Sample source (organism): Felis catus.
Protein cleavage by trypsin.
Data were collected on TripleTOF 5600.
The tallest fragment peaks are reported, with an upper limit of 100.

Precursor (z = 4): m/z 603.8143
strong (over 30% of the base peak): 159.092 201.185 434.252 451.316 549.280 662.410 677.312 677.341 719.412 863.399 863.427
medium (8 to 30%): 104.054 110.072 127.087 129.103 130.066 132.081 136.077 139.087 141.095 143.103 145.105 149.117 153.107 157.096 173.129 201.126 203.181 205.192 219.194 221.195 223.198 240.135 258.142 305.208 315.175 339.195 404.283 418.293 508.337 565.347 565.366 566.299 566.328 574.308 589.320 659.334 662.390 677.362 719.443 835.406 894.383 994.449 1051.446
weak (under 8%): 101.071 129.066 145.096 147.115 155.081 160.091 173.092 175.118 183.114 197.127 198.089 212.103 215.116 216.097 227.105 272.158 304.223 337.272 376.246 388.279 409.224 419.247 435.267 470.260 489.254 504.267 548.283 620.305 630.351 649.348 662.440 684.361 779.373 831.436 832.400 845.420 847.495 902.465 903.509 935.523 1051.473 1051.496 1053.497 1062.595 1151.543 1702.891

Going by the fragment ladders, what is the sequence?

Neutral precursor mass: 2411.228 Da, from m/z 603.8143 at charge 4+.

Beginning at water plus a proton (19.018), read the y ions from the C-terminus:
y1 451.316: +432.298 = K(+304.21)
y2 508.337: +57.021 = G
y3 565.366: +57.029 = G
y4 662.410: +97.044 = P
y5 719.443: +57.033 = G
y6 847.495: +128.052 = Q
y8 1062.595: +215.100 = perhaps N + T, or Q + S (order unknown)
Last y ion to MH+: 1349.64 = an unresolved gap

b series | from N-terminus | start H+ (1.007):
b1 434.252: +433.245 = E with the terminal +304.21
b2 549.280: +115.028 = D
b3 677.341: +128.061 = Q
b4 863.427: +186.086 = W
b5 994.449: +131.022 = M
b6 1051.473: +57.024 = G

Joining the ladders at b 1051.473 and y 1062.595: 299.17 = perhaps L/I + W (order unknown)

Sequence with mass gaps: (+304.21)-EDQWMG<299.17><215.100>QGPGGK(+304.21).

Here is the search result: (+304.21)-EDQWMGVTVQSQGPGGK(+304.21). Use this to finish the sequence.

Gap 299.17 -> VTV (299.185)
Gap 215.100 -> QS (215.091)
Calculated mass 2411.236 Da; observed 2411.228 Da.

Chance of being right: 99%
Assignments:
- 451.32: y1 +K(+304.21)
- 508.34: y2 +G
- 565.37: y3 +G
- 662.41: y4 +P
- 719.44: y5 +G
- 847.50: y6 +Q
- 1062.60: y8 +QS
- 434.25: b1 +(+304.21)-E
- 549.28: b2 +D
- 677.34: b3 +Q
- 863.43: b4 +W
- 994.45: b5 +M
- 1051.47: b6 +G
- 659.33: b3-H2O
- 845.42: b4-H2O
- 649.35: a3
- 212.10: internal-GPG
- 240.14: internal-GVT-H2O
- 258.14: internal-GVT
- 101.07: imm. Q
- 104.05: imm. M
- 159.09: imm. W